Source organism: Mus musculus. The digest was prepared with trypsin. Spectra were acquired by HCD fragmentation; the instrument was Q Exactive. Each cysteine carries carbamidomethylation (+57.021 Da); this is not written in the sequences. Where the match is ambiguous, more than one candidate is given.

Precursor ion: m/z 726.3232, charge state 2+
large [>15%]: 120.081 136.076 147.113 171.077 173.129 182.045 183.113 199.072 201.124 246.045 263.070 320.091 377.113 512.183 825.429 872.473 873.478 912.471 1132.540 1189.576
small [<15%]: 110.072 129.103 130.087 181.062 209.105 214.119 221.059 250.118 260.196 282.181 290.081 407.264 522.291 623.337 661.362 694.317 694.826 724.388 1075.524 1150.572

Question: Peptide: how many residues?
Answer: It contains 13 residues.

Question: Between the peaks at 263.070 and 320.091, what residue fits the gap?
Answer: They sit 57.021 apart, and that matches glycine (G) (residue mass 57.021).

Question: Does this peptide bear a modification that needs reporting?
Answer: Yes, the following: oxidation on M2.

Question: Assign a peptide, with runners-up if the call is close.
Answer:
1. DM[Oxidation]GGYSTTTDFIK (99%)

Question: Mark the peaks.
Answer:
1189.576 y11
263.070 b2
912.471 y8
147.113 y1
199.072 b2-CH4SO
136.076 imm Y
320.091 b3
377.113 b4
120.081 imm F
825.429 y7
1132.540 y10
1075.524 y9
129.103 y1-H2O
623.337 y5
724.388 y6
130.087 y1-NH3
407.264 y3
522.291 y4
694.317 p-CH4SO++
260.196 y2

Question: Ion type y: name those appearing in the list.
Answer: y1, y2, y3, y4, y5, y6, y7, y8, y9, y10 and y11.

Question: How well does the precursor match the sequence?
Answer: The error is +2.2 ppm relative to the theoretical m/z of 726.3216.

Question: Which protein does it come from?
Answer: Isocitrate dehydrogenase [NAD] subunit, mitochondrial (Idh3b, Q91VA7), residues 361 to 373.